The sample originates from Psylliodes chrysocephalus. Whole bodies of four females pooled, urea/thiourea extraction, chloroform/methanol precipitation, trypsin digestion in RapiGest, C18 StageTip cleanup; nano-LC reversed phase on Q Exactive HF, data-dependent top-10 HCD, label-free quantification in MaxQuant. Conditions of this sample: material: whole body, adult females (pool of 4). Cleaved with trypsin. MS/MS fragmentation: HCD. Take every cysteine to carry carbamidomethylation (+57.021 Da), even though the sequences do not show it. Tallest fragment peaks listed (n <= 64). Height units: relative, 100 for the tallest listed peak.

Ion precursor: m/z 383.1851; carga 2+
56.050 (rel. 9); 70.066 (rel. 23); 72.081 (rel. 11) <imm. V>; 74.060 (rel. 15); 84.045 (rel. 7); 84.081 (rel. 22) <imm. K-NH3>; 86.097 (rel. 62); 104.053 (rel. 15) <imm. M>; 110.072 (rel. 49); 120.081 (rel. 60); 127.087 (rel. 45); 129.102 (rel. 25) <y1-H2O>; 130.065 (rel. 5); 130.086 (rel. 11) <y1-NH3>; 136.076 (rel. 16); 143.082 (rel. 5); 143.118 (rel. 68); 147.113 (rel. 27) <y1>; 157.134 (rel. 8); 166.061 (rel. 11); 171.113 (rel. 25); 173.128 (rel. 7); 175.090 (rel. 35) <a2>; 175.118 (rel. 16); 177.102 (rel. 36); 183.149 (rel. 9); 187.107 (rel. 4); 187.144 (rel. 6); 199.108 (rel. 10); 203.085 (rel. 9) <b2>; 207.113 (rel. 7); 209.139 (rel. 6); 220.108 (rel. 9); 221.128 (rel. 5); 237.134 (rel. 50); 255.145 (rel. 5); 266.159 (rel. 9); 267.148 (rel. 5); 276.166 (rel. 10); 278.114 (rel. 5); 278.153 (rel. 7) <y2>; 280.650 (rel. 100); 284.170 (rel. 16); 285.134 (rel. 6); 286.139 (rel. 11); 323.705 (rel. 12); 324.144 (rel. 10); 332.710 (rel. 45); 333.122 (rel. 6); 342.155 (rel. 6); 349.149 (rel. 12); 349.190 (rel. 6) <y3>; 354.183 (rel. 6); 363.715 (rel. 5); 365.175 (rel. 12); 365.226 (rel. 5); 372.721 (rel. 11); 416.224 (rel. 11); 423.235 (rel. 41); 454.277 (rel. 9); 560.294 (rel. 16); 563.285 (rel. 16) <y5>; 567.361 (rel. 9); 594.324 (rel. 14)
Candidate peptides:
  AMDVAMK	probable, 90%
Modifications: none
Precursor mass error: -0.6 ppm
Matched intensity: 16%
Backbone bonds with an ion: 4 of 6
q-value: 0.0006
Protein match: Charged multivesicular body protein 1b (PSYICH_LOCUS8779, A0A9P0CTG3)
Residues: 104-110
Taxon: Psylliodes chrysocephalus
Measured neutral mass: 764.356 Da
Residues whose order the peaks leave open: A1-M2, D3-V4